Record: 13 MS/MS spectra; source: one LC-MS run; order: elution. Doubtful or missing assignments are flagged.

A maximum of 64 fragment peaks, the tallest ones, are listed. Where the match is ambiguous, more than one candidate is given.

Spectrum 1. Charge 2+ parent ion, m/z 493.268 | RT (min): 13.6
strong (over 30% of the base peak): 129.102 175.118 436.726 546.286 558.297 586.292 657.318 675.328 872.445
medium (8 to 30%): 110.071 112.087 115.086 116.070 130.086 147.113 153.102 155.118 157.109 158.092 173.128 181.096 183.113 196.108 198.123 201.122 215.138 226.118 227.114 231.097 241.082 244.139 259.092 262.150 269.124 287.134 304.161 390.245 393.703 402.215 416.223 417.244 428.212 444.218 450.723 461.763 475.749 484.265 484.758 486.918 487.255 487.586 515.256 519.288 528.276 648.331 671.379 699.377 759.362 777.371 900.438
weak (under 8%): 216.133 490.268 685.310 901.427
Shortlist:
#1 LS(-18.01)KEEIER (confidence 0.85)
Share of listed intensity explained: 37%; Bonds covered: 7 of 7
Assignments: R-NH3 immonium = 112.087, a2 = 155.118, y1-H2O = 157.109, y1-NH3 = 158.092, y1 = 175.118, b2 = 183.113, y2-NH3 = 287.134, y2 = 304.161, y6-NH3(2+) = 393.703, y6(2+) = 402.215, y3 = 417.244, y7-NH3(2+) = 428.212, y7(2+) = 436.726, prec-H2O(2+) = 484.265, prec-NH3(2+) = 484.758, y4-H2O = 528.276, y4 = 546.286, y5-H2O = 657.318, y5 = 675.328, y7 = 872.445

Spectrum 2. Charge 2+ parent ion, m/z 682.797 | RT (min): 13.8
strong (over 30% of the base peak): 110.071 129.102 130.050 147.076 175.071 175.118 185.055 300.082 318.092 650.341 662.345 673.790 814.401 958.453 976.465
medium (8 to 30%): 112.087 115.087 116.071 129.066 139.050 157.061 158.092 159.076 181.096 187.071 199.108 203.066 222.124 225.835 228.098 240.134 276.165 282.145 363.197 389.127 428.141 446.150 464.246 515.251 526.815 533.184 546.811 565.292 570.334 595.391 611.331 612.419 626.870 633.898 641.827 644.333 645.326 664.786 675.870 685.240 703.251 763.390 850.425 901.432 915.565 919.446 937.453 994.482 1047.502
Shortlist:
#1 DSDAGS(-18.01)STPTTSTR (confidence 0.85)
#2 DSDAGSS(-18.01)TPTTSTR (confidence 0.05)
Share of listed intensity explained: 62%; Bonds covered: 12 of 13
Assignments for the first candidate: R-NH3 immonium = 112.087, AG internal = 129.066, S(-18.01)S-H2O internal = 139.050, S(-18.01)S internal = 157.061, y1-NH3 = 158.092, DA-CO internal = 159.076, a2 = 175.071, y1 = 175.118, TP-H2O internal = 181.096, b2-H2O = 185.055, DA internal = 187.071, TP internal = 199.108, b2 = 203.066, y2 = 276.165, b3-H2O = 300.082, b3 = 318.092, y3 = 363.197, b4 = 389.127, b5-H2O = 428.141, b5 = 446.150, y4 = 464.246, y11-H2O(2+) = 515.251, y5 = 565.292, y6-H2O = 644.333, y6 = 662.345, prec-H2O(2+) = 673.790, b8-H2O = 685.240, b8 = 703.251, y7 = 763.390, y8 = 850.425, y9-H2O = 901.432, y9 = 919.446, y10-H2O = 958.453, y10 = 976.465, y11 = 1047.502

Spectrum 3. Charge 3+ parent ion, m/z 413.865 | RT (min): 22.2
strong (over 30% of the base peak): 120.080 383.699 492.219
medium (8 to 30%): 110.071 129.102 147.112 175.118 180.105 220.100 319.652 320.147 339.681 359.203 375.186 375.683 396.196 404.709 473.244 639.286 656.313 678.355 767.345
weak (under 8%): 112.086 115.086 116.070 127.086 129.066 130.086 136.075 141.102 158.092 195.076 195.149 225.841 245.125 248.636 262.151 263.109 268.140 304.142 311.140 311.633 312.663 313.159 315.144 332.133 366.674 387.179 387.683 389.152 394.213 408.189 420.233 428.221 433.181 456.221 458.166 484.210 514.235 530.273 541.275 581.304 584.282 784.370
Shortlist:
#1 (+57.02)-RYDFQNPSR (confidence 0.60)
#2 RYD(+57.02)FQNPSR (confidence 0.10)
Assignments for the first candidate: R-NH3 immonium = 112.086, F immonium = 120.080, Y immonium = 136.075, y1-NH3 = 158.092, y1 = 175.118, y3(2+) = 180.105, y2-NH3 = 245.125, y2 = 262.151, b4-H2O(2+) = 311.140, b4-NH3(2+) = 311.633, b4(2+) = 320.147, y3 = 359.203, prec-NH3(3+) = 408.189, y4-NH3 = 456.221, y4 = 473.244, b3 = 492.219, y5-NH3 = 584.282, b4 = 639.286, b5 = 767.345

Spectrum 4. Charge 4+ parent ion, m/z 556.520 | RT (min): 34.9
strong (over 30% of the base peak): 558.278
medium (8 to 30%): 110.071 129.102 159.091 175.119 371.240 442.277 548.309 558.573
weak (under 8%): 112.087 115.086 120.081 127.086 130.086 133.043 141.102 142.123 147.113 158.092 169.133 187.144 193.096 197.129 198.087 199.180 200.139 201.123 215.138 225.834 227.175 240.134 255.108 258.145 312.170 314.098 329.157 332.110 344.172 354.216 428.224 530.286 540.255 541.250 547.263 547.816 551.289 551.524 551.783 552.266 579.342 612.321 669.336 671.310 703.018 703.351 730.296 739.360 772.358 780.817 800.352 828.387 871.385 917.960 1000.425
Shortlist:
#1 (+57.02)-DRVENEAEKDLQC(+57.02)HAPVR (confidence 0.55)
#2 D(+57.02)RVENEAEKDLQC(+57.02)HAPVR (confidence 0.10)
Assignments for the first candidate: H immonium = 110.071, R-NH3 immonium = 112.087, C(cam) immonium = 133.043, y1-NH3 = 158.092, y1 = 175.119, b2 = 329.157, y3-NH3 = 354.216, y3 = 371.240, b3 = 428.224, y4 = 442.277, prec-NH3(4+) = 552.266, y5 = 579.342, y10(2+) = 612.321, b5 = 671.310, y12-H2O(2+) = 703.351, y6 = 739.360, a6 = 772.358, b6 = 800.352, b7 = 871.385, b8 = 1000.425

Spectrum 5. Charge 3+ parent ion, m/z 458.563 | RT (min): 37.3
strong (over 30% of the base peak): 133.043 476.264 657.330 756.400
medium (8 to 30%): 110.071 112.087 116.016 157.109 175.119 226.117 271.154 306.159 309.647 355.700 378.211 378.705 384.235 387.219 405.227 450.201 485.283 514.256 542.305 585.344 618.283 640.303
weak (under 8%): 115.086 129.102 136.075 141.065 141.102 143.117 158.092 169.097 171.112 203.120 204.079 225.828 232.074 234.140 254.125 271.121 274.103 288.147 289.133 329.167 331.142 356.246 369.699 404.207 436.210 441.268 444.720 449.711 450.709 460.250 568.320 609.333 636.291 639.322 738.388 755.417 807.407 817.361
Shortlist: not identified

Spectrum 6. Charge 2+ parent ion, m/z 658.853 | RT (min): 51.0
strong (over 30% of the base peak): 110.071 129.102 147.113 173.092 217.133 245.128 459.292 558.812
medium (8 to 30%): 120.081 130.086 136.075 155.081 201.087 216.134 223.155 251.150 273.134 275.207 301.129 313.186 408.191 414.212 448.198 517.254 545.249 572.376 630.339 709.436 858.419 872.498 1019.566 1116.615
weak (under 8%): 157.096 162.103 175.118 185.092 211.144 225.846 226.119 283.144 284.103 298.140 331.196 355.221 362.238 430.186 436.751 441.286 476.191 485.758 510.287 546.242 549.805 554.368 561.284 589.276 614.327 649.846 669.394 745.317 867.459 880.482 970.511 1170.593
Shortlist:
#1 AEPFYHLPSKK (confidence 0.99)
Share of listed intensity explained: 88%; Bonds covered: 9 of 10
Assignments: H immonium = 110.071, F immonium = 120.081, y1-H2O = 129.102, y1-NH3 = 130.086, Y immonium = 136.075, y1 = 147.113, PS-CO internal = 157.096, a2 = 173.092, PS internal = 185.092, b2 = 201.087, LP internal = 211.144, SK internal = 216.134, PF-CO internal = 217.133, HL-CO internal = 223.155, PF internal = 245.128, HL internal = 251.150, YH-CO internal = 273.134, y2 = 275.207, b3 = 298.140, YH internal = 301.129, PSK internal = 313.186, y6(2+) = 355.221, y3 = 362.238, PFY internal = 408.191, YHL internal = 414.212, y7(2+) = 436.751, y4-H2O = 441.286, FYH internal = 448.198, y4 = 459.292, y8(2+) = 510.287, PFYH internal = 545.249, y9-H2O(2+) = 549.805, y5-H2O = 554.368, y9(2+) = 558.812, FYHL internal = 561.284, y5 = 572.376, y10-H2O(2+) = 614.327, prec-H2O(2+) = 649.846, y6 = 709.436, b7 = 858.419, y7 = 872.498, y8 = 1019.566, y9 = 1116.615, b10 = 1170.593

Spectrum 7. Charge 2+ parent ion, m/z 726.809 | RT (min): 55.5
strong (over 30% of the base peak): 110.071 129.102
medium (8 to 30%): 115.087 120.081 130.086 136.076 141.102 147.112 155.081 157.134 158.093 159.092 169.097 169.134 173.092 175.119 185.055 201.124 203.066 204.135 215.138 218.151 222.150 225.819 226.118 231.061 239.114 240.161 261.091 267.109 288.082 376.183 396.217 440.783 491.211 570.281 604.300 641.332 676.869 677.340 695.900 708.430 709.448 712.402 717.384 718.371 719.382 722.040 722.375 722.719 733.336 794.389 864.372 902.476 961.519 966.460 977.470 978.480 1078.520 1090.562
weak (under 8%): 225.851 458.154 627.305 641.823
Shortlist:
#1 DDGSTLMEIDGD(+57.02)K (confidence 0.70)
Assignments: y1-H2O = 129.102, y1-NH3 = 130.086, y1 = 147.112, a2 = 203.066, b2 = 231.061, b3 = 288.082, y3 = 376.183, b5-H2O = 458.154, y4 = 491.211, y5 = 604.300, y6 = 733.336, y7 = 864.372, y8 = 977.470, y8 isotope = 978.480, y9 = 1078.520

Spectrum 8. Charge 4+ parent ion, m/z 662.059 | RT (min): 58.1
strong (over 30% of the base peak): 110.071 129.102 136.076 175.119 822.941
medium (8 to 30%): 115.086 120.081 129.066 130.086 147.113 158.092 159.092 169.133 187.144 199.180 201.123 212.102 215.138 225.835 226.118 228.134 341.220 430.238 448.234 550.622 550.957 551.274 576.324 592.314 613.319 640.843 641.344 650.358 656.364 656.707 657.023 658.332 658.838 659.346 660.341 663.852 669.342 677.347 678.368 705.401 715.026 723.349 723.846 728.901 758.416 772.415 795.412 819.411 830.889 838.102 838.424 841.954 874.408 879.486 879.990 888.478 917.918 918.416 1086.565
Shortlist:
#1 HHIYPYSSSQDDEEWLRPVMR (confidence 0.90)
Share of listed intensity explained: 28%; Bonds covered: 6 of 20
Assignments: H immonium = 110.071, Y immonium = 136.076, y1-NH3 = 158.092, W immonium = 159.092, y1 = 175.119, b4 = 551.274, y5-NH3 = 641.344, y11(2+) = 723.349, y11(2+) isotope = 723.846, y13(2+) = 830.889, y14(2+) = 874.408, y15(2+) = 917.918, y15(2+) isotope = 918.416

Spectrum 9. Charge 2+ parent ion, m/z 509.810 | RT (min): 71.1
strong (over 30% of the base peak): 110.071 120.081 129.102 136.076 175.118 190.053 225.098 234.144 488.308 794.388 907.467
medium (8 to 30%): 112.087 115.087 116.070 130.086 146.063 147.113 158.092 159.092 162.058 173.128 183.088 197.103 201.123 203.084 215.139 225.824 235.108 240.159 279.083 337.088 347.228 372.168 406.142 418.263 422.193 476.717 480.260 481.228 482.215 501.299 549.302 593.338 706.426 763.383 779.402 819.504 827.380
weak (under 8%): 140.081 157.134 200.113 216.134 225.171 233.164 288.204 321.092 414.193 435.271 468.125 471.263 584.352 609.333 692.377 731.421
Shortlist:
#1 (+43.01)-RLSAIFLR (confidence 0.70)
Assignments: R-NH3 immonium = 112.087, F immonium = 120.081, y1-NH3 = 158.092, y1 = 175.118, b1 = 200.113, y2 = 288.204, y3 = 435.271, b4 = 471.263, prec-NH3(2+) = 501.299, b5 = 584.352, y6 = 706.426, b6 = 731.421, y7 = 819.504

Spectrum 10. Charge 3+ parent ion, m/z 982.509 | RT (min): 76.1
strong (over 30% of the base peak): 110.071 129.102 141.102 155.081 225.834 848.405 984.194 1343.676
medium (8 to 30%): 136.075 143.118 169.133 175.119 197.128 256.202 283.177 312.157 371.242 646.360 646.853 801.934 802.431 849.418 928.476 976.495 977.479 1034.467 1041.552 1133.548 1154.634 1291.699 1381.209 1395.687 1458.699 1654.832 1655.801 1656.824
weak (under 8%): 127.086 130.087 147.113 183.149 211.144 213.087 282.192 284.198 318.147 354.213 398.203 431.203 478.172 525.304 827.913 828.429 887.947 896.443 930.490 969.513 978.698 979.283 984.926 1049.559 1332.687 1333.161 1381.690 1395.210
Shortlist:
#1 KPD(+57.02)GTTTLGLLHPVDPIVGEPGYC(+57.02)PVR (confidence 0.30)
#2 K(+57.02)PDGTTTLGLLHPVDPIVGEPGYC(+57.02)PVR (confidence 0.15)
Assignments for the first candidate: H immonium = 110.071, PG-CO internal = 127.086, Y immonium = 136.075, PG internal = 155.081, PV-CO internal = 169.133, y1 = 175.119, PI-CO internal = 183.149, PV internal = 197.128, PI internal = 211.144, DP internal = 213.087, LGL internal = 284.198, PVD internal = 312.157, PGY internal = 318.147, y3-NH3 = 354.213, y3 = 371.242, b3 = 398.203, PGYC(+57.02) internal = 478.172, b12(2+) = 646.360, b15(2+) = 801.934, b15(2+) isotope = 802.431, y15(2+) = 827.913, y7 = 848.405, y16-NH3(2+) = 887.947, y16(2+) = 896.443, b9 = 928.476, prec-H2O(3+) = 976.495, y9 = 1034.467, b10 = 1041.552, b20(2+) = 1049.559, y10 = 1133.548, b11 = 1154.634, b12 = 1291.699, y12 = 1343.676, y13 = 1458.699, y15 = 1654.832

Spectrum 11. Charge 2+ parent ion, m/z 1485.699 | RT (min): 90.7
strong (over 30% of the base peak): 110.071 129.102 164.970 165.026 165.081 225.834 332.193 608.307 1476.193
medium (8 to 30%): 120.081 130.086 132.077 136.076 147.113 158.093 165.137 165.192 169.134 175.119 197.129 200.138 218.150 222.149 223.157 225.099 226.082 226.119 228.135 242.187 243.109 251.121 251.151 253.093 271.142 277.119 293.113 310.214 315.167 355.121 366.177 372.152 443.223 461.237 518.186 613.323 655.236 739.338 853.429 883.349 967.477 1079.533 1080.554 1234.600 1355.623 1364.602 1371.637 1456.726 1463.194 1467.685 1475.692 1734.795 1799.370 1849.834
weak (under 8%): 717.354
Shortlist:
#1 LKNQEYETLDHLEC(+57.02)DLNLMFENAK with an M+3 precursor (confidence 0.45)
#2 LKNQEYETLDHLEC(+57.02)DLN(+0.98)LMFENAK with an M+2 precursor (confidence 0.45)
Assignments for the first candidate: H immonium = 110.071, F immonium = 120.081, y1-H2O = 129.102, y1-NH3 = 130.086, Y immonium = 136.076, y1 = 147.113, y2-H2O = 200.138, y2 = 218.150, b2 = 242.187, y3-NH3 = 315.167, y3 = 332.193, LDH internal = 366.177, NQE internal = 372.152, y4-H2O = 443.223, y4 = 461.237, y5 = 608.307, b5 = 613.323, y6 = 739.338, b10 = 1234.600, b11 = 1371.637, b12-NH3 = 1467.685, prec-NH3(2+) = 1475.692, prec-NH3(2+) isotope = 1476.193

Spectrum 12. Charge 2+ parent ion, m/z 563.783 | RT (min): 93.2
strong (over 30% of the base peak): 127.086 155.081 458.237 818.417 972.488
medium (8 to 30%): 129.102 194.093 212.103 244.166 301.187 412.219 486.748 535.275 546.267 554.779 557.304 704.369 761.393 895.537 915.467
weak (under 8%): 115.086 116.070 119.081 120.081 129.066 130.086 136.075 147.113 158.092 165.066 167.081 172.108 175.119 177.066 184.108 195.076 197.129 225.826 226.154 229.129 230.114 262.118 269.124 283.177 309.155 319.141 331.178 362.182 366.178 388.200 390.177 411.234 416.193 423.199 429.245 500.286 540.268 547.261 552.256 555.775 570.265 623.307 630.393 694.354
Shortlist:
#1 GPGPGGFGAQGPK (confidence 0.99)
Share of listed intensity explained: 83%; Bonds covered: 12 of 12
Assignments: F immonium = 120.081, a2 = 127.086, GA internal = 129.066, y1-H2O = 129.102, y1-NH3 = 130.086, y1 = 147.113, b2 = 155.081, a3 = 184.108, b3-H2O = 194.093, b3 = 212.103, y2-H2O = 226.154, y2 = 244.166, GGF internal = 262.118, GPGG internal = 269.124, y3-H2O = 283.177, y3 = 301.187, b4 = 309.155, GGFG internal = 319.141, b5 = 366.178, y4-H2O = 411.234, y4-NH3 = 412.219, PGGFG internal = 416.193, b6 = 423.199, y4 = 429.245, y10(2+) = 458.237, y11(2+) = 486.748, y5 = 500.286, y12(2+) = 535.275, b7-H2O = 552.256, prec-H2O(2+) = 554.779, y6 = 557.304, b7 = 570.265, y7 = 704.369, y8 = 761.393, y9 = 818.417, y10 = 915.467, y11 = 972.488

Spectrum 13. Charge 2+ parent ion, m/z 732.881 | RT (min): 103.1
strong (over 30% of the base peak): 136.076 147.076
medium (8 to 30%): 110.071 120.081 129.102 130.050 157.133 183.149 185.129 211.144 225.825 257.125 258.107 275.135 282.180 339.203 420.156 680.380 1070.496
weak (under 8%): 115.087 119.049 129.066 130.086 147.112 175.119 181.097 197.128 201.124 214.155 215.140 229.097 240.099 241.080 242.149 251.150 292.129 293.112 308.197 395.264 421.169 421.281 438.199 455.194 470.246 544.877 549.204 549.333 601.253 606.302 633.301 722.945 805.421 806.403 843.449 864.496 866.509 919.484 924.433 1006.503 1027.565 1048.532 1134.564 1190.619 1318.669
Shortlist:
#1 AIPLPIQMYYQQ (confidence 0.99)
Share of listed intensity explained: 67%; Bonds covered: 7 of 11
Assignments: y1-H2O = 129.066, y1-NH3 = 130.050, Y immonium = 136.076, y1 = 147.076, a2 = 157.133, IP-CO internal = 183.149, b2 = 185.129, IP internal = 211.144, IQ-CO internal = 214.155, IQ internal = 242.149, y2-H2O = 257.125, y2-NH3 = 258.107, y2 = 275.135, b3 = 282.180, YQ internal = 292.129, PLP internal = 308.197, PIQ internal = 339.203, b4 = 395.264, y3-NH3 = 421.169, IPLP internal = 421.281, y3 = 438.199, YYQ internal = 455.194, PIQM internal = 470.246, y4 = 601.253, PIQMY internal = 633.301, PLPIQM internal = 680.380, b8 = 864.496, b9 = 1027.565, y8 = 1070.496, b10 = 1190.619, b11 = 1318.669

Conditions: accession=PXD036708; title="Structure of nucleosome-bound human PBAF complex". Source species: Homo sapiens. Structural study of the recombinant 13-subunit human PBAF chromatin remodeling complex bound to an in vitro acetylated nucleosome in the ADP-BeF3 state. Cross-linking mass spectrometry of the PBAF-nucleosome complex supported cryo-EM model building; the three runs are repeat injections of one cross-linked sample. Sample conditions: strain: Expi293F; material: purified recombinant PBAF complex bound to acetylated nucleosome; treatment: DSS cross-linking with ADP-BeF3. The proteins underwent trypsin digestion. Instrument used: Q Exactive. Fragmentation used: HCD.